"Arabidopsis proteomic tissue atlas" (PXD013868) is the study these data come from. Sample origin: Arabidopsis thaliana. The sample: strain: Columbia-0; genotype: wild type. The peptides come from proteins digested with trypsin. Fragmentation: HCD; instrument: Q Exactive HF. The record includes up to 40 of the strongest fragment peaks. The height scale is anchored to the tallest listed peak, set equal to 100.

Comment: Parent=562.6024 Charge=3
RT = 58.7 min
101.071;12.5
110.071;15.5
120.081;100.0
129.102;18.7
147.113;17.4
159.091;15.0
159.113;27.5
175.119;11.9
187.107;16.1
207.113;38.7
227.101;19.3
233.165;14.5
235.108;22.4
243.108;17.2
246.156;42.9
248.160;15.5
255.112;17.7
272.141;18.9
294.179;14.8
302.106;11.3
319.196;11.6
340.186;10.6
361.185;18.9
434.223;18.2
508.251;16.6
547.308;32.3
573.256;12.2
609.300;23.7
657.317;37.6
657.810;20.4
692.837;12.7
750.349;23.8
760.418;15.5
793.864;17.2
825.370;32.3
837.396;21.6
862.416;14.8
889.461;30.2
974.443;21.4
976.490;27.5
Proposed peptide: VSDAPEIHSN(+0.98)GFHFK
How sure: likely
Marked peaks: 147.113 y1 | 294.179 y2 | 750.349 y6 | 837.396 y7 | 974.443 y8 | 657.317 y11++ | 692.837 y12++ | 793.864 y14++ | 187.107 b2 | 129.102 y1-H2O | 159.113 a2 | 340.186 PEI internal | 110.071 immonium H | 120.081 immonium F